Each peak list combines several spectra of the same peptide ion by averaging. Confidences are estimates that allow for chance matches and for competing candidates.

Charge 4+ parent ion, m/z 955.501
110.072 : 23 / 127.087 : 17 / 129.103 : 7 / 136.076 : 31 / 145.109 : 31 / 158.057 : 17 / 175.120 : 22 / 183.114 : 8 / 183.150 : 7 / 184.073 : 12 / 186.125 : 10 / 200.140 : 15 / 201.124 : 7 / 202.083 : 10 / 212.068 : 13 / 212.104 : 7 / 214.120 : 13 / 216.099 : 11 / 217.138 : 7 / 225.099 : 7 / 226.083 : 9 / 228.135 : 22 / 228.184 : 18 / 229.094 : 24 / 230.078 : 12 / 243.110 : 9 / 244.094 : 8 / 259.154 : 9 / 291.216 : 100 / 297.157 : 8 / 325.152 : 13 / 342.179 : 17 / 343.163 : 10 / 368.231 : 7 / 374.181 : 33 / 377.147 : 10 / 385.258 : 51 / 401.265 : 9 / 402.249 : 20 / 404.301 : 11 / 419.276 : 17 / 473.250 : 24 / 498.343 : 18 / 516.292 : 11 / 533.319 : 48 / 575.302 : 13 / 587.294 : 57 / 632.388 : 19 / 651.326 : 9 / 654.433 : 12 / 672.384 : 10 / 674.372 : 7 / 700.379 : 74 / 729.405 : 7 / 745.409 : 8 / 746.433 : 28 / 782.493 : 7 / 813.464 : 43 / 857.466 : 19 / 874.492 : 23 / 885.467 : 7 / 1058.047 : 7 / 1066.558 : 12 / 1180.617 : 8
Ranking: {"(itraq4)-NDVNLILNNNNVVNHSVNVEMLNNIQNVNQK(itraq4)": "90%"}
Formula: C155[13C]6H268N50[15N]2O53S
Calculated monoisotopic mass: 3817.9737 Da
Stretches of unproven order: L7-N18, V19-E20, M21-I25
Marked peaks: y1 291.22; y2 419.28; y3 533.32; y4 632.39; y5 746.43; y6 874.49; b1 259.15; b2 374.18; b3 473.25; b4 587.29; b5 700.38; b6 813.46; b18 2+ 1066.56; b20 2+ 1180.62; y2-H2O 401.27; y2-NH3 402.25; y3-NH3 516.29; y5-NH3 729.41; y6-NH3 857.47; b18-NH3 2+ 1058.05; a5 672.38; int VN-CO 186.13; int NL-CO 200.14; int VN 214.12; int HS 225.10; int NL 228.14; int NN 229.09; int QN 243.11; int NVE-H2O 325.15; int LNN 342.18; int NVE 343.16; imm(H) 110.07; tag ion 145.11

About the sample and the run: This one is from Plasmodium falciparum. Fragmentation mode: HCD.